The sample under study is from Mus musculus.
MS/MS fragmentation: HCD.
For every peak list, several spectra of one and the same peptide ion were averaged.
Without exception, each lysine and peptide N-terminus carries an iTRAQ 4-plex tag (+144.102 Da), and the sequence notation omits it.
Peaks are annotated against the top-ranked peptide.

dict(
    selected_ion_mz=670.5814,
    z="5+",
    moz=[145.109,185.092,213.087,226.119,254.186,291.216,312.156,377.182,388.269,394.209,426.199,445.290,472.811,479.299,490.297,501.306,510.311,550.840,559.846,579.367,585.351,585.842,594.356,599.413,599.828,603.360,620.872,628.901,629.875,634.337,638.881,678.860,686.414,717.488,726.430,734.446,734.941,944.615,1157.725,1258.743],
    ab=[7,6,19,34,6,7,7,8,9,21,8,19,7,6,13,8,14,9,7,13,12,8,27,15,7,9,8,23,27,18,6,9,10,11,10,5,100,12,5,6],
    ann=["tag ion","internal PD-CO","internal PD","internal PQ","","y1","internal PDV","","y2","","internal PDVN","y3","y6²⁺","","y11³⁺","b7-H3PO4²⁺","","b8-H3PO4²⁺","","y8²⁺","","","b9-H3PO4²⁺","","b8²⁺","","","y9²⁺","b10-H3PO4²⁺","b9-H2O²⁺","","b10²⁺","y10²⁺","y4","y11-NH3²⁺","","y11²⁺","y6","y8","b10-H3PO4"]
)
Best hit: IKAPS[+79.9663]FSVSAPQVSIPDVNVNLKGPK, probability 50%; alternatively IKAPSFS[+79.9663]VSAPQVSIPDVNVNLKGPK, probability 40%; alternatively IKAPSFSVS[+79.9663]APQVSIPDVNVNLKGPK, probability 5%